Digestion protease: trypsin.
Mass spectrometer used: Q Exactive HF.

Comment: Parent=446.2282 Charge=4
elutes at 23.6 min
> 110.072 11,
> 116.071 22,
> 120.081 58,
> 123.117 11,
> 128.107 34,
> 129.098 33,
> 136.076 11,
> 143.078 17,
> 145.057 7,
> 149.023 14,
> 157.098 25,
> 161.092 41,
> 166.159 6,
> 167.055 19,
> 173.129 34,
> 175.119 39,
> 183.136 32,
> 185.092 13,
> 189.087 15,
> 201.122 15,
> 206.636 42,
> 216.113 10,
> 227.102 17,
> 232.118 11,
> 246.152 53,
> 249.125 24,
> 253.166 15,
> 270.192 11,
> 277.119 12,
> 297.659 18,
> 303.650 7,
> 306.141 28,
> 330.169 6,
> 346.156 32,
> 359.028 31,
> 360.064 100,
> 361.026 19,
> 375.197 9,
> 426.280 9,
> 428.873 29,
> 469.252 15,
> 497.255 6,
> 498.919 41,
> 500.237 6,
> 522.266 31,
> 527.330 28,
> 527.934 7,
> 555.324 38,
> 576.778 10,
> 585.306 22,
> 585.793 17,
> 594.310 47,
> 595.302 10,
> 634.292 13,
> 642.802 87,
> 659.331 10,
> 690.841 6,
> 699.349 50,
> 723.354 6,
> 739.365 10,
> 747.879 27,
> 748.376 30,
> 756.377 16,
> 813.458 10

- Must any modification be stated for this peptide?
  No, none to report.

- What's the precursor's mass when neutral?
  Neutral mass = 4 × (m/z − 1.00728) = 1780.884 Da.

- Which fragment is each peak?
  175.119 -> y1, 246.152 -> y2, 375.197 -> y3, 522.266 -> y4, 659.331 -> y5, 330.169 -> y5^2, 756.377 -> y6, 585.306 -> y9^2, 642.802 -> y10^2, 428.873 -> y10^3, 699.349 -> y11^2, 747.879 -> y12^2, 498.919 -> y12^3, 527.934 -> y13^3, 201.122 -> b2, 739.365 -> y6-NH3, 576.778 -> y9-NH3^2, 634.292 -> y10-NH3^2, 690.841 -> y11-NH3^2, 595.302 -> b6-H2O, 173.129 -> a2, 157.098 -> internal SP-CO, 161.092 -> internal TS-CO, 185.092 -> internal SP, 189.087 -> internal TS, 249.125 -> internal FE-CO, 277.119 -> internal FE, 110.072 -> Imm-H, 120.081 -> Imm-F, 748.376 -> y12^2 iso1

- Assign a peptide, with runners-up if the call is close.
    VTSPLDREQPHFEAR [0.99]

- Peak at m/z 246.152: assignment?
  The peak at m/z 246.152 is y2: the last 2 residues (AR), charge 1+.

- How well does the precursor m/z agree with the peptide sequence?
  The error is -1.1 ppm relative to the theoretical m/z of 446.2287.